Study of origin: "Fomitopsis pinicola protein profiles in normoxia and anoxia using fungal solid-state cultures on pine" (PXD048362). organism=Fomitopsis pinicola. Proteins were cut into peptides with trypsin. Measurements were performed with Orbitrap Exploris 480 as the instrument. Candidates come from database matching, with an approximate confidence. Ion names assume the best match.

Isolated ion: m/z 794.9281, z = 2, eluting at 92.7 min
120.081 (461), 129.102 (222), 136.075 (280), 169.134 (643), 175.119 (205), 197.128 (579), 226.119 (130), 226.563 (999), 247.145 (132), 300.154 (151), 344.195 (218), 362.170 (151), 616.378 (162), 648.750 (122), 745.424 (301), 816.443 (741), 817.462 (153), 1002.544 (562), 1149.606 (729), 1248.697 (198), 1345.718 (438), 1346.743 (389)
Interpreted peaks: {"175.12": "y1", "616.38": "y5", "745.42": "y6", "816.44": "y7", "1002.54": "y8", "1149.61": "y9", "1248.70": "y10", "1345.72": "y11", "226.12": "b3-H2O", "169.13": "internal VP-CO", "197.13": "internal VP", "247.15": "internal VF", "344.20": "internal PVF", "120.08": "Imm-F"}
Candidate sequences: {"GSVPVFWAEINTLR": "99%"}
Mods: none
Chemical formula: C74H113N19O20
Precursor mass error: +0.5 ppm
Bond coverage: 8 of 13
Neutral mass: 1587.842 Da
Order not shown by the fragments: G1-V3, I10-L13